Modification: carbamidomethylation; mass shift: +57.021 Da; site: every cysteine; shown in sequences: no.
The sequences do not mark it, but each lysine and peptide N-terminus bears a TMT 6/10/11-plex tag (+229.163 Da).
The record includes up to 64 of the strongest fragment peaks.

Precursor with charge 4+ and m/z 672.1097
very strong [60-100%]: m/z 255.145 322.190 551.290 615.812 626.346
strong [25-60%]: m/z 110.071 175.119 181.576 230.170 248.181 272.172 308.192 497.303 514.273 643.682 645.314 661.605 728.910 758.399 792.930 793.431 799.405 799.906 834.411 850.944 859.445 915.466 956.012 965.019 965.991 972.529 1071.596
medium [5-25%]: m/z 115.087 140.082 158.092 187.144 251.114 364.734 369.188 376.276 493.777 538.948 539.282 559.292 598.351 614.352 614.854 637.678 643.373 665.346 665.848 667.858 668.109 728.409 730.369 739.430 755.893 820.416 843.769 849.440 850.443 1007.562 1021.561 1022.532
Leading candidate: RAGELTEDEVERVITIMQNPR (0.99)
Formula: C110[13C]4H194N33[15N]O38S
Calculated monoisotopic mass: 2684.4119 Da
Precursor neutral mass: 2684.410 Da
Residues whose order the peaks leave open: R1-E4, L5-E7, Q18-N19
Annotation:
y1-NH3+: 158.092
y1+: 175.119
cleaved tag: 230.170
y2-NH3+: 255.145
y2+: 272.172
b4++: 322.190
y3-NH3+: 369.188
b7++: 493.777
b3-NH3+: 497.303
y4+: 514.273
b12+++: 538.948
b12+++ isotope: 539.282
b8++: 551.290
y10++: 614.352
y10++ isotope: 614.854
b9++: 615.812
b4-NH3+: 626.346
b4+: 643.373
y5+: 645.314
b10++: 665.346
b10++ isotope: 665.848
precursor-NH3++++: 667.858
precursor-NH3++++ isotope: 668.109
y12++: 728.409
b5-NH3+: 739.430
y6+: 758.399
y13++: 792.930
b12-NH3++: 799.405
b12-NH3++ isotope: 799.906
y14++: 850.443
y14++ isotope: 850.944
y7+: 859.445
b15-NH3++: 956.012
y8+: 972.529
y9+: 1071.596

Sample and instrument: The sample was sourced from Mus musculus. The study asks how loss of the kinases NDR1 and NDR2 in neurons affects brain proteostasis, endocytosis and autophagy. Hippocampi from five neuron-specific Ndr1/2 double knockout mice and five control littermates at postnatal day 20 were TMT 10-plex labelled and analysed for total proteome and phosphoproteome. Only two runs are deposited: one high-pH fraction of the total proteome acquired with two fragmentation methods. The sample: strain: C57BL/6J background; material: hippocampus; time: postnatal day 20; extract: total proteome (phospho-enrichment flow-through), high-pH reversed-phase fraction; tmt mix: 5 control and 5 Ndr1/2 double knockout hippocampi; fraction: high-pH fraction 4. Proteins were subjected to digestion with trypsin. The mass spectrometer used was Orbitrap Eclipse, with HCD as the fragmentation method.